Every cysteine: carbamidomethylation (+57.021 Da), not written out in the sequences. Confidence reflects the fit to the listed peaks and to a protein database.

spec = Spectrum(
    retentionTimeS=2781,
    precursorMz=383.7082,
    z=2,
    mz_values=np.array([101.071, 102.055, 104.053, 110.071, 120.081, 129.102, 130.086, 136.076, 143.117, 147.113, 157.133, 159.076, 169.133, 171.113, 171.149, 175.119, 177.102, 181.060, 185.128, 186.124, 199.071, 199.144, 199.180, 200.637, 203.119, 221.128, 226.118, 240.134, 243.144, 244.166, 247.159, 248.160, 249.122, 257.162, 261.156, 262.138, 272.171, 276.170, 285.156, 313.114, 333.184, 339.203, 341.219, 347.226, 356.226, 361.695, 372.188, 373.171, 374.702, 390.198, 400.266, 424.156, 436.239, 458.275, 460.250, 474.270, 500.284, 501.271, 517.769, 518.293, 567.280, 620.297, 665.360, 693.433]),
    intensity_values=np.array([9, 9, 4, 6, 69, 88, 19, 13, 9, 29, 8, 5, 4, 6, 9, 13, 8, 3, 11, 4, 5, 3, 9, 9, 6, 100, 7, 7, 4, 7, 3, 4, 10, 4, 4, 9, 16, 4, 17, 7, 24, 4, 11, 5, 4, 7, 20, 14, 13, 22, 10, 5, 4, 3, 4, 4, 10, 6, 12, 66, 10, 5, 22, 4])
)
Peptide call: KGAFTDK
Probability correct: 0.45
Ion assignments: F immonium = 120.081, y1-H2O = 129.102, y1-NH3 = 130.086, y1 = 147.113, b2 = 186.124, b3-NH3 = 240.134, b3 = 257.162, y2 = 262.138, prec-H2O++ = 374.702, b6 = 620.297

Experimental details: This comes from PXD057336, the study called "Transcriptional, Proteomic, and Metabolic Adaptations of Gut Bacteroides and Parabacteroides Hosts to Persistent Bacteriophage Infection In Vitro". Proteins were proteolysed with trypsin. Spectra were acquired by HCD fragmentation; the instrument was Orbitrap Exploris 480.